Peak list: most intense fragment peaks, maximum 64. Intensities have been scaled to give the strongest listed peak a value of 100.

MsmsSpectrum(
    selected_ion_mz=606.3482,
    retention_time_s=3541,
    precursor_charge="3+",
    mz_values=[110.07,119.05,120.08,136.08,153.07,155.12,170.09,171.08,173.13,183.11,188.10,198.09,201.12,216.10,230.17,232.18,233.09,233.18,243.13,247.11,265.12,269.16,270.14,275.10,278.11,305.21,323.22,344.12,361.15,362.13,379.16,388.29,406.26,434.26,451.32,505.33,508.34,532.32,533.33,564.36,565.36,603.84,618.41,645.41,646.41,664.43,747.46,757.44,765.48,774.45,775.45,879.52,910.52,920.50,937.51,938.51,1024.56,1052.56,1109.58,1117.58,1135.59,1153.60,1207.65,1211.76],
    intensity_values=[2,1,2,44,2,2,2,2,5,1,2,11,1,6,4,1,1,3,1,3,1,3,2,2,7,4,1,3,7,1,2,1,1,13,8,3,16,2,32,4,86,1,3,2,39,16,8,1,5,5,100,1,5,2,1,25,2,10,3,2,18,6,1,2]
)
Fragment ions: y1 (451.32); y2 (508.34); y3 (565.36); y4 (664.43); y5 (765.48); y6 (879.52); b1 (434.26); b2 (533.33); b3 (646.41); b4 (775.45); b5 (938.51); b6 (1052.56); b7 (1153.60); b4-H2O (757.44); b5-H2O (920.50); b7-H2O (1135.59); a1 (406.26); a2 (505.33); a3 (618.41); a4 (747.46); a5 (910.52); a6 (1024.56); internal-TV-CO (173.13); internal-TV-H2O (183.11); internal-NT-CO (188.10); internal-NT-H2O (198.09); internal-TV (201.12); internal-NT (216.10); internal-LE (243.13); internal-YN (278.11); internal-YNT-H2O (361.15); internal-YNT (379.16); imm Y (136.08); tag ion (305.21)
Matches: {"[TMTpro]-EVLEYNTVGGK[TMTpro]": "99%"}
Modifications: a TMTpro tag on the N-terminus and a TMTpro tag on K11
Elemental formula: C69[13C]14H135N15[15N]4O25
Theoretical neutral mass: 1816.0228 Da
Explained intensity: 89%
Backbone bonds with an ion: 10 of 10

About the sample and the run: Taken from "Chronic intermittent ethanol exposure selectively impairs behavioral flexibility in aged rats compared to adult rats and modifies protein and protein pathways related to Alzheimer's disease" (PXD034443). The sample was taken from Rattus norvegicus. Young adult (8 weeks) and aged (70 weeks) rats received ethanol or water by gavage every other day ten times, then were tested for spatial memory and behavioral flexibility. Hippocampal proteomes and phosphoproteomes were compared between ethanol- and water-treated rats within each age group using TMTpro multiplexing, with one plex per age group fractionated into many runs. Recorded for this sample: material: hippocampus; time: aged (70 weeks old at start); tmt mix: ethanol gavage and water gavage rats; fraction: 23. The sample was digested using trypsin. The mass spectrometer used for acquisition was Q Exactive HF.